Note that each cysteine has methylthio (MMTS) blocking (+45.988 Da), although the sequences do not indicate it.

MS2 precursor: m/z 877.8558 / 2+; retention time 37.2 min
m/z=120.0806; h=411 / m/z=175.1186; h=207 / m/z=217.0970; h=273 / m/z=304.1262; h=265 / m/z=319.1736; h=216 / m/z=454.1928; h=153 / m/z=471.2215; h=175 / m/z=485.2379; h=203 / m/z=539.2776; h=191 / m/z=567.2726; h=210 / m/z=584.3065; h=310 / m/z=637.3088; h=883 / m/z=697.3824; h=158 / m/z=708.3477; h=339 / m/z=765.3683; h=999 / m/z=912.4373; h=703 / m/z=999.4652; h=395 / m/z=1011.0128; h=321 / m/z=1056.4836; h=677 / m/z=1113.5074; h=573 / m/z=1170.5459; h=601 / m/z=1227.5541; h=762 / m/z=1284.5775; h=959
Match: FSSCGGGGGSFGAGGGFGSR [99%]
Explained intensity: 83% | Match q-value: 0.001 | Protein: Keratin, type II cytoskeletal 1 (KRT1, P04264) | Organism: Homo sapiens
Identified fragments: 120.0806 is imm(F), 175.1186 is y1, 217.0970 is b2-H2O, 304.1262 is b3-H2O, 319.1736 is y3, 637.3088 is y7, 708.3477 is y8, 765.3683 is y9, 912.4373 is y10, 999.4652 is y11, 1056.4836 is y12, 1113.5074 is y13, 1170.5459 is y14, 1227.5541 is y15, 1284.5775 is y16

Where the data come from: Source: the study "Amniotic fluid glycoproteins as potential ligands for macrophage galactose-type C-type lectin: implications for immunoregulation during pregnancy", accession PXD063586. Source organism: Homo sapiens. Sample details: material: amniotic fluid. Digest: trypsin. Recorded on Orbitrap Exploris 480.